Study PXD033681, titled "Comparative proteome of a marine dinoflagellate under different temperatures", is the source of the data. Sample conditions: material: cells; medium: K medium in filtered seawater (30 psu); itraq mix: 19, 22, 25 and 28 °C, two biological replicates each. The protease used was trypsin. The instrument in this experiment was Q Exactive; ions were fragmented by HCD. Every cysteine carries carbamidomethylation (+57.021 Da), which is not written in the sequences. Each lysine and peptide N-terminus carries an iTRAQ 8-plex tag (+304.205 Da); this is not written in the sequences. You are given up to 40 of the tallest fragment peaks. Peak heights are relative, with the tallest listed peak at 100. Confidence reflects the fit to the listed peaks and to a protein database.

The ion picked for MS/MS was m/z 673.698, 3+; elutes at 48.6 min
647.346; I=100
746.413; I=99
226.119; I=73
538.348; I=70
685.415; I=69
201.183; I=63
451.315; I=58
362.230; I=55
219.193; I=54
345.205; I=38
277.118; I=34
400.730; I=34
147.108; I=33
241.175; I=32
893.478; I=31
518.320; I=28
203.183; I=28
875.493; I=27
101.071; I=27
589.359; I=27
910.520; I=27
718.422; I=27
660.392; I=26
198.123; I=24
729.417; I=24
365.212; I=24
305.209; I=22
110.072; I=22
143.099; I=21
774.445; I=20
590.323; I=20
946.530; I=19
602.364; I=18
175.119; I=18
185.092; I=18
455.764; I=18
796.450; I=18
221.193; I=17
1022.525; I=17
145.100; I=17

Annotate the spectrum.
101.071 imm. Q | 185.092 int(SP) | 198.123 int(PQ-CO) | 226.119 int(PQ) | 277.118 int(FE) | 305.209 tag ion | 362.230 b1 | 451.315 y1 | 455.764 y5++ | 538.348 y2 | 590.323 b3 | 647.346 b4 | 685.415 y3 | 718.422 a5 | 746.413 b5 | 796.450 y4-NH3 | 893.478 b6 | 910.520 y5 | 1022.525 b7

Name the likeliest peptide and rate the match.
GPMGVFESPQFSK
Match confidence: confident

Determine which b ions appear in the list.
b1, b3, b4, b5, b6 and b7.

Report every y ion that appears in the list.
y1, y2, y3 and y5.